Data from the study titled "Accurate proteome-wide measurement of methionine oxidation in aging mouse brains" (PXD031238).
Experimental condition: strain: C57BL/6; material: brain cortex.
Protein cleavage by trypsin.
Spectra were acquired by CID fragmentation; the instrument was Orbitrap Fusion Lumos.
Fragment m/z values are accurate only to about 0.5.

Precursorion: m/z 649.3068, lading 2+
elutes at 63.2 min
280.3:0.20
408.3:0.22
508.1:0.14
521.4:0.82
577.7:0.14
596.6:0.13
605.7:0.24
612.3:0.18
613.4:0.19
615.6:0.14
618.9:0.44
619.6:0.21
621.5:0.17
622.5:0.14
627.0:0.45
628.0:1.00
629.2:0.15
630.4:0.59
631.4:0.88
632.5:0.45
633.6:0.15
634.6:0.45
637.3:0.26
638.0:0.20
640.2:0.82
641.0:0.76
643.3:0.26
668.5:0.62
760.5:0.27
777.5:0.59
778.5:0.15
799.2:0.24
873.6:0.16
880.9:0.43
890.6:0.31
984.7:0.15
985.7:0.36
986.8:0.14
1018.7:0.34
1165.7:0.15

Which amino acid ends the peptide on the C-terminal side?
N = asparagine.

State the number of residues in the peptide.
The peptide has 11 residues.

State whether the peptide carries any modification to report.
No modifications to list.

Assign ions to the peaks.
280.3 y(2)+ +FN, 408.3 y(3)+ +Q, 521.4 y(4)+ +L, 668.5 y(5)+ +F, 630.4 b(6)+, 777.5 b(7)+ +F, 890.6 b(8)+ +L, 1018.7 b(9)+ +Q, 1165.7 b(10)+ +F, 613.4 b(6)-NH3+, 760.5 b(7)-NH3+, 873.6 b(8)-NH3+, 640.2 precursor-H2O++, 778.5 b(7)+ iso1

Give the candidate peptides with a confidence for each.
LDENSAFLQFN - secure

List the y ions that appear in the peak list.
y2, y3, y4 and y5.

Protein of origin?
Spectrin alpha chain, non-erythrocytic 1 (Sptan1, P16546), residues 1972 to 1982.